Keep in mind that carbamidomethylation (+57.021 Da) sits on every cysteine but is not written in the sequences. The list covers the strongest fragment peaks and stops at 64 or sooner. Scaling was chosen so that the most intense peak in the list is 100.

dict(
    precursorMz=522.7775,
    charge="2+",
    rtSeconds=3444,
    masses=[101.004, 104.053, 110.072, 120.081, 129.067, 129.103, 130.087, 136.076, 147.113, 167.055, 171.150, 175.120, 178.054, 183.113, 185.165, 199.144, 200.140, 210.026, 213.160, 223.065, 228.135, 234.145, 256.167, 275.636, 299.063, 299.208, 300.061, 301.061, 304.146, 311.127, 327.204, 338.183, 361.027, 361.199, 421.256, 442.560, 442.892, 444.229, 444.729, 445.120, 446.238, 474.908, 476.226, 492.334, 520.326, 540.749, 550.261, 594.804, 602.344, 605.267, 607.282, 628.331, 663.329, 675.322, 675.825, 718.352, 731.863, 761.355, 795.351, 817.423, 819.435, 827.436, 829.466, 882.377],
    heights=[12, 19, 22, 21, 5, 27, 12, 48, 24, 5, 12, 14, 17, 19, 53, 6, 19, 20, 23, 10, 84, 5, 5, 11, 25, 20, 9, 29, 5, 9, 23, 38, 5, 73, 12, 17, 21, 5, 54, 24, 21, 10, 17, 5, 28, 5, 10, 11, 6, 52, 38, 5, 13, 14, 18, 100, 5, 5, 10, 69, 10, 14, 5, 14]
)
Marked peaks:
- y1 +R, 175.120
- y2 +W, 361.199
- y3 +D, 476.226
- y4 +E, 605.267
- y5 +I, 718.352
- y6 +V, 817.423
- b2 +AG, 129.067
- b3 +V, 228.135
- b4 +V, 327.204
- a3, 200.140
- a4, 299.208
- internal GVV, 256.167
Sequence: AGVVIEDWR
Match probability: 99%
Explained intensity: 36%
Taxon: Homo sapiens
Neutral mass: 1043.540 Da
Cleavage: one end was not made by the enzyme
Order not fixed by the main ion series: A1-G2

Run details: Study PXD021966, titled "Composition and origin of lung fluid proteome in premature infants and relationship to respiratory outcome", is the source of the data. The analysed material came from Homo sapiens. Experimental condition: material: tracheal aspirate; clinical group: intubated premature infant with lung injury. The peptides come from proteins digested with trypsin. These are HCD spectra acquired on Q Exactive.